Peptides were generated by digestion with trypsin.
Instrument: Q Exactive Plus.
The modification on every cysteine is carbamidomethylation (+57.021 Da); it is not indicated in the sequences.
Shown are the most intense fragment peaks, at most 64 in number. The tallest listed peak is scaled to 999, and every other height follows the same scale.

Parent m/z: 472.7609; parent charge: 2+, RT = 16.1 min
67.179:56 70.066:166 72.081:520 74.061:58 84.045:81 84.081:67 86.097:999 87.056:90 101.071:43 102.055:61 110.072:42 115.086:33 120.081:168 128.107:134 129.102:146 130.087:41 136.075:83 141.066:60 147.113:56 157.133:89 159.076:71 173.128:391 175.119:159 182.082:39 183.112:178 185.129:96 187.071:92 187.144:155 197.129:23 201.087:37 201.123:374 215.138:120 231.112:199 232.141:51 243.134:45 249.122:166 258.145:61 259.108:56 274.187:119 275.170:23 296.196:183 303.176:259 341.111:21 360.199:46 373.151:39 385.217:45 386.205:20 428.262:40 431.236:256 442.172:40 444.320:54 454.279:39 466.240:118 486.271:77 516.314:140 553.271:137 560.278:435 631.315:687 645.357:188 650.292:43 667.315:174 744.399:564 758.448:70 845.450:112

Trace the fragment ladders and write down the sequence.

A neutral mass of 943.507 Da follows from the precursor at m/z 472.7609 with charge 2+.

Take water plus a proton (19.018) as the start and read the y series from the C-terminus:
y1 175.119: +156.101 = R
y2 232.141: +57.022 = G
y3 360.199: +128.058 = Q
y4 431.236: +71.037 = A
y5 560.278: +129.042 = E
y6 631.315: +71.037 = A
y7 744.399: +113.084 = L/I
y8 845.450: +101.051 = T
Gap between the last y ion and the whole peptide (MH+): 99.06 = V

The peptide that matches is VTLAEAQGR, with a calculated mass of 943.509 Da. The steps do not tell L from I, so the letters chosen there are not shown by the ladders.

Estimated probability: 99%
What each peak is:
72.081  imm(V)
74.061  imm(T)
84.045  imm(E-H2O)
86.097  imm(L/I)
101.071  imm(Q)
102.055  imm(E)
157.133  int. LA-CO
173.128  a2
175.119  y1
183.112  b2-H2O
185.129  int. LA
187.144  int. TL-CO
197.129  int. TL-H2O
201.087  int. AE
201.123  b2
215.138  int. TL
232.141  y2
296.196  b3-H2O
360.199  y3
431.236  y4
560.278  y5
631.315  y6
744.399  y7
845.450  y8